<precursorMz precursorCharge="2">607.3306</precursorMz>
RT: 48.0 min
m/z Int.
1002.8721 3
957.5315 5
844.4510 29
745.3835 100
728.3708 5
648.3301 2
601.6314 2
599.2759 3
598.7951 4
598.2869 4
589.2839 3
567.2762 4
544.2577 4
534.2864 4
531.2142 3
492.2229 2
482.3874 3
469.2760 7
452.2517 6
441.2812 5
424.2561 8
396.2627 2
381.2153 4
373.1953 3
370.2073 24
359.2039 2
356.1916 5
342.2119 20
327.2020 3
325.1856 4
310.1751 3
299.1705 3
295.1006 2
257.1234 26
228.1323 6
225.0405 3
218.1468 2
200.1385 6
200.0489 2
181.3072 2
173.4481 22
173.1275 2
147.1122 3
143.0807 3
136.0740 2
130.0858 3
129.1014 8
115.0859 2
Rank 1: AANIVPNSTGAAK (prob. 0.99)
Modifications: none
Theoretical neutral mass: 1212.6463 Da
Intensity explained: 74%
Bonds covered: 8 of 12
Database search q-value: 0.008
Neutral mass: 1212.647 Da
Ion assignments:
m/z 745.3835: y8
m/z 844.4510: y9
m/z 257.1234: b3
m/z 370.2073: b4
m/z 342.2119: a4
m/z 424.2561: NIVP internal
m/z 129.1014: y1-H2O
m/z 469.2760: b5
m/z 452.2517: b5-NH3
m/z 200.1385: y2-H2O
m/z 228.1323: NI internal
m/z 957.5315: y10
m/z 441.2812: a5
m/z 534.2864: y6
m/z 327.2020: NIV internal
m/z 373.1953: y8(2+)
m/z 147.1122: y1
m/z 299.1705: ANI internal
m/z 143.0807: b2
m/z 130.0858: y1-NH3
m/z 648.3301: y7
m/z 218.1468: y2
m/z 115.0859: a2

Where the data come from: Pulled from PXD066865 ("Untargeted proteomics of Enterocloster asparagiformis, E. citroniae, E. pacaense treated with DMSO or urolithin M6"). The proteins underwent trypsin digestion. Run on Orbitrap Fusion.